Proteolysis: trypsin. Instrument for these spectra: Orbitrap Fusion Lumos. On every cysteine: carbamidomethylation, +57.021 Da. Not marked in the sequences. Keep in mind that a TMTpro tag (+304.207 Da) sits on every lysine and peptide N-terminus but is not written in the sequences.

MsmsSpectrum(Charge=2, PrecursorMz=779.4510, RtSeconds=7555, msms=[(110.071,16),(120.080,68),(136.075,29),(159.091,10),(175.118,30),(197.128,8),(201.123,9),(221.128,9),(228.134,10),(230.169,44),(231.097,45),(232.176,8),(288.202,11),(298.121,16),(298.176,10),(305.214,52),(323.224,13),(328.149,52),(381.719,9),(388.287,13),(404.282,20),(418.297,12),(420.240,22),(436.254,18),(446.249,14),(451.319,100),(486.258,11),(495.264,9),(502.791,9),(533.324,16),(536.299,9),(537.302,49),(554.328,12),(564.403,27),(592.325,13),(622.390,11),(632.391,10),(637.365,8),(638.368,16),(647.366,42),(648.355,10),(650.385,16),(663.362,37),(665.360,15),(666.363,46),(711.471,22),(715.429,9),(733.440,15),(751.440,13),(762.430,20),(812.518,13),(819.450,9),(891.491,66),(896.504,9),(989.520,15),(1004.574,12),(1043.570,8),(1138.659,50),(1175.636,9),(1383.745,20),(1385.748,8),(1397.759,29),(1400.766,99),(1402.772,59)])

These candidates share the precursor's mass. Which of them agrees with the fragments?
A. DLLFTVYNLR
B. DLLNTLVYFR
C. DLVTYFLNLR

C
The matched b and y ions number 5 for A, 4 for B and 9 for C.

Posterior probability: 99%
Fragment matches: 120.080 (immonium F) | 305.214 (intact tag) | 1138.659 (y9) | 175.118 (y1) | 136.075 (immonium Y) | 420.240 (b1) | 533.324 (b2) | 733.440 (b4) | 288.202 (y2) | 632.391 (b3) | 896.504 (b5) | 715.429 (b4-H2O) | 1043.570 (b6)